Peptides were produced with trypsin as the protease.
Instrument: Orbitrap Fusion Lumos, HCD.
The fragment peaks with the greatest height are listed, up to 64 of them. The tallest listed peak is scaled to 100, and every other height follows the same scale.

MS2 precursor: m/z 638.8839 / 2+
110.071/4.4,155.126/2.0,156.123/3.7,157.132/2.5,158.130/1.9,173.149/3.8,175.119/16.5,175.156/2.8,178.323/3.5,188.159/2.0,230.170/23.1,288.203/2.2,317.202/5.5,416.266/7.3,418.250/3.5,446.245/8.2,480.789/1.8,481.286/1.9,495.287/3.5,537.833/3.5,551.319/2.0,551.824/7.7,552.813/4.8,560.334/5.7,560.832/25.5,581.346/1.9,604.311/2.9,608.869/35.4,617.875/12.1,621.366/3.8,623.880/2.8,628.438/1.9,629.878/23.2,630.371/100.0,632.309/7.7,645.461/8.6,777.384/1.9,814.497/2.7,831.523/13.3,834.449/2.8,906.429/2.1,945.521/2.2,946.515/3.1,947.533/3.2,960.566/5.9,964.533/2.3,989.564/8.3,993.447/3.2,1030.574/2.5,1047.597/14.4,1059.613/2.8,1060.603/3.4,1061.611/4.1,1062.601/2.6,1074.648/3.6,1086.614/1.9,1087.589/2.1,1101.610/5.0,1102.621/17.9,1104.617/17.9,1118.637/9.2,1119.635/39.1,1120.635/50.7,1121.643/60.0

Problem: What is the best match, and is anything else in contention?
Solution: (+229.16)-SEGEK(+229.16)IR
Estimated confidence: 90%

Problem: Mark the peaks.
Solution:
ion	m/z
y(1)	175.119
y(2)	288.203
y(3)	645.461
y(5)	831.523
y(5)++	416.266
y(6)	960.566
y(6)++	480.789
b(1)	317.202
b(2)	446.245
b(4)	632.309
b(5)	989.564
b(5)++	495.287
b(6)++	551.824
y(3)-NH3	628.438
y(5)-NH3	814.497
a(2)	418.250
a(4)	604.311
precursor-H2O++	629.878
precursor-NH3++	630.371
whole tag	230.170
y(6)++ 13C	481.286